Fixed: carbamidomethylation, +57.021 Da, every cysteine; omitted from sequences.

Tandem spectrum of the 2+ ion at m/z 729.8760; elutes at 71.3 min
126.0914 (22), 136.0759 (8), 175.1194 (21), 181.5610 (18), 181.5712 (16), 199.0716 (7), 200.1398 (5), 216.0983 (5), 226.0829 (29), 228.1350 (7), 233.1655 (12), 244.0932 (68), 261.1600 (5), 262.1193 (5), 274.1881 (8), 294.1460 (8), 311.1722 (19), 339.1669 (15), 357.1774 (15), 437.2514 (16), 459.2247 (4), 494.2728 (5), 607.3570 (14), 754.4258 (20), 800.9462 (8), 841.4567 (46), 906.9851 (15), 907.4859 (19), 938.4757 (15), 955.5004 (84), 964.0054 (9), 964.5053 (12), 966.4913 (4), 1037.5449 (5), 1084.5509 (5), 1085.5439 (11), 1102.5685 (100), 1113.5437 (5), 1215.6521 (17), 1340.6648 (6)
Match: ENIFNSFK(+42.01)YVR
Certainty: 0.99
Modifications: acetylation on K8 | Matched intensity: 78% | Bond coverage: 9 of 10 | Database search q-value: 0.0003 | Protein: DNA topoisomerase 1 (TOP1, P04786) | Position in protein: 350-360 | Species: Saccharomyces cerevisiae
Peak identities:
126.0914: imm K(ac)-NH3
136.0759: imm Y
175.1194: y1
200.1398: internal NI-CO
216.0983: a2
226.0829: b2-H2O
228.1350: internal NI
233.1655: internal IF-CO
244.0932: b2
261.1600: internal IF
262.1193: internal FN
274.1881: y2
339.1669: b3-H2O
357.1774: b3
437.2514: y3
607.3570: y4
754.4258: y5
841.4567: y6
938.4757: y7-NH3
955.5004: y7
1084.5509: y8-H2O
1085.5439: y8-NH3
1102.5685: y8
1215.6521: y9

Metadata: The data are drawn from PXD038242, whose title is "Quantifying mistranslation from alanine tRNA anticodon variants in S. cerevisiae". Derived from Saccharomyces cerevisiae. Experimental condition: material: cells; medium: medium lacking leucine and uracil. Proteins were digested with trypsin. Instrument = Orbitrap Eclipse; fragmentation = HCD.